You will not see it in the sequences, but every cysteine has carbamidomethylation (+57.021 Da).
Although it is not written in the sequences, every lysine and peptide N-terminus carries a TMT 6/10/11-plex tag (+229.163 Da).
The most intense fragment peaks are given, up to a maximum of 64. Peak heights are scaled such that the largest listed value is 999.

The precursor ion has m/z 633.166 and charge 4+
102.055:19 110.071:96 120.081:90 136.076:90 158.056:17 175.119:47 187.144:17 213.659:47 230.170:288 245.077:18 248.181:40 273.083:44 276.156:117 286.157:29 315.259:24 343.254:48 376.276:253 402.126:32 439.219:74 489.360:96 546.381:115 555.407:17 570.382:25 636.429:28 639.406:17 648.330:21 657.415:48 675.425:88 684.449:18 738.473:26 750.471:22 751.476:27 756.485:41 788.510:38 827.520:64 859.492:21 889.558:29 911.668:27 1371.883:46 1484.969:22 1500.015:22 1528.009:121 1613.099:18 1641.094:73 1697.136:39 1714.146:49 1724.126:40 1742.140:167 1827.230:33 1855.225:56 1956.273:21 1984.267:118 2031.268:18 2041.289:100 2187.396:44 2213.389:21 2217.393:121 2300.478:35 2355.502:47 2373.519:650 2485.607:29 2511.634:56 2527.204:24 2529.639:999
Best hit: ILVKKEELTLEGIK
P(correct): 0.99
Mods: only the fixed ones
Matched intensity: 57%
Source protein: Eukaryotic initiation factor 4A-II (EIF4A2, Q14240)
Location: 235-248
Protein's organism: Homo sapiens
Observed mass: 2528.635 Da
Order taken from the database: L2-V3, K4-E7
Identified fragments:
102.055 19 imm(E)
110.071 96 n/a
120.081 90 n/a
136.076 90 n/a
158.056 17 n/a
175.119 47 n/a
187.144 17 n/a
213.659 47 n/a
230.170 288 cleaved tag
245.077 18 n/a
248.181 40 n/a
273.083 44 n/a
276.156 117 n/a
286.157 29 n/a
315.259 24 a1
343.254 48 b1
376.276 253 y1
402.126 32 n/a
439.219 74 n/a
489.360 96 y2
546.381 115 y3
555.407 17 b3
570.382 25 n/a
636.429 28 n/a
639.406 17 n/a
648.330 21 n/a
657.415 48 y4-H2O
675.425 88 y4
684.449 18 n/a
738.473 26 n/a
750.471 22 n/a
751.476 27 n/a
756.485 41 n/a
788.510 38 y5
827.520 64 n/a
859.492 21 n/a
889.558 29 y6
911.668 27 n/a
1371.883 46 n/a
1484.969 22 n/a
1500.015 22 a7
1528.009 121 b7
1613.099 18 a8
1641.094 73 b8
1697.136 39 n/a
1714.146 49 a9
1724.126 40 b9-H2O
1742.140 167 b9
1827.230 33 a10
1855.225 56 b10
1956.273 21 a11
1984.267 118 b11
2031.268 18 n/a
2041.289 100 b12
2187.396 44 y13
2213.389 21 n/a
2217.393 121 n/a
2300.478 35 n/a
2355.502 47 n/a
2373.519 650 n/a
2485.607 29 n/a
2511.634 56 n/a
2527.204 24 n/a
2529.639 999 parent

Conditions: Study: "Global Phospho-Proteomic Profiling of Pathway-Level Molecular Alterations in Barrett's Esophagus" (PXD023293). The sample material stems from Homo sapiens. Sample conditions: material: esophageal biopsy; multiplexed: Barrett's esophagus, paired adjacent normal and non-Barrett's control biopsies. Digest: trypsin. MS/MS acquired on Q Exactive HF-X. Note that fragments of known charge are reported as if singly charged.